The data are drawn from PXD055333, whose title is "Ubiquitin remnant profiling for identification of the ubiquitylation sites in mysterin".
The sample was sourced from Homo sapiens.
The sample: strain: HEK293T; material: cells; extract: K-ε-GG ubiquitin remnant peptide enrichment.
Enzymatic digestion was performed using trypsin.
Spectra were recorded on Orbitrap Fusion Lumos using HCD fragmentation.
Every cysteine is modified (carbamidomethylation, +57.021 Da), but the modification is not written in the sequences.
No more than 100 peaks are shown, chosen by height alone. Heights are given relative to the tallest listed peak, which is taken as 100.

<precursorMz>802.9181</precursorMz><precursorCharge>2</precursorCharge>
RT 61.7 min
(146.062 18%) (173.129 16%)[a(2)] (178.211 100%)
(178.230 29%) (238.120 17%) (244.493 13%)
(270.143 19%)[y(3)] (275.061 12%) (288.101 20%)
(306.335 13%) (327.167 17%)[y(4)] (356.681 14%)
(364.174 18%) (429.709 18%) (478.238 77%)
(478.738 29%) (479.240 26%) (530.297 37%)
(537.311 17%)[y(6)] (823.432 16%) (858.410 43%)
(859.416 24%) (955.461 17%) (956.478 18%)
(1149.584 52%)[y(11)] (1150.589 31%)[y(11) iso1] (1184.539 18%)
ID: SLPSAPASK[+114.0429]DPIGPGP
Match confidence: fairly high, 90%
Chemical formula: C70H113N19O24
Theoretical neutral mass: 1603.8206 Da
Error: +0.7 ppm
Share of listed intensity explained: 21%
Cleavages seen: 4 of 15
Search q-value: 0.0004
Protein's organism: Homo sapiens
Measured neutral mass: 1603.822 Da
Residues the ladder does not order: S1-A5, P6-D10, P11-I12, P14-P16